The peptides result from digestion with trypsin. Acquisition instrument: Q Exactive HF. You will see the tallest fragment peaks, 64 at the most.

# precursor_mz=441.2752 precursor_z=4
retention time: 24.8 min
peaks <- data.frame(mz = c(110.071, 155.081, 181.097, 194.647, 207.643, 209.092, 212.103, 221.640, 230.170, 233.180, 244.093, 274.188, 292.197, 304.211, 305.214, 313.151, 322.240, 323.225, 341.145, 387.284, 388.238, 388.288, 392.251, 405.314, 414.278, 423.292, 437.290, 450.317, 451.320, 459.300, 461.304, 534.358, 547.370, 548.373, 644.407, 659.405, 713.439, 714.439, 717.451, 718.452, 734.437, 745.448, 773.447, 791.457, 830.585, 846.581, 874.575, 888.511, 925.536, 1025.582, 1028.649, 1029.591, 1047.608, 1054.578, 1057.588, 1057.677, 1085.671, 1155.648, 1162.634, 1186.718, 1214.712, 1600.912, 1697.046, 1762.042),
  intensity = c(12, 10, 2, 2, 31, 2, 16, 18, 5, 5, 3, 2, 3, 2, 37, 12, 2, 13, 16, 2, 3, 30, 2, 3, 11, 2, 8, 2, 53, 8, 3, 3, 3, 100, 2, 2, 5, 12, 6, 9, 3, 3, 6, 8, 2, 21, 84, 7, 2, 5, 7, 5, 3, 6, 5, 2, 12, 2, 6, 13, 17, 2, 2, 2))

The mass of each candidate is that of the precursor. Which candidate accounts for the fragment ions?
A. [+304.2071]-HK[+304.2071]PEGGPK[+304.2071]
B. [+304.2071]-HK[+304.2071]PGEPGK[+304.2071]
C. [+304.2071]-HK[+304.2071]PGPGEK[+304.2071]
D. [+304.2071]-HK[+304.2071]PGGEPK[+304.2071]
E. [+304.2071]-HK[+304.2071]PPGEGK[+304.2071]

Answer: D

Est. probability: 99%
Fragment assignments:
H immonium 110.071
int PG 155.081
int PGG 212.103
b1²⁺ 221.640
int GGE 244.093
b2³⁺ 292.197
tag ion 305.214
int PGGE 341.145
a1 414.278
y1 451.320
y2 548.373
int K[+304.2071]PGG 644.407
y3-H2O 659.405
y4 734.437
y5-H2O 773.447
y5 791.457
a2 846.581
b2 874.575
y6 888.511
b4 1028.649
a5 1057.677
b5 1085.671
a6 1186.718
b6 1214.712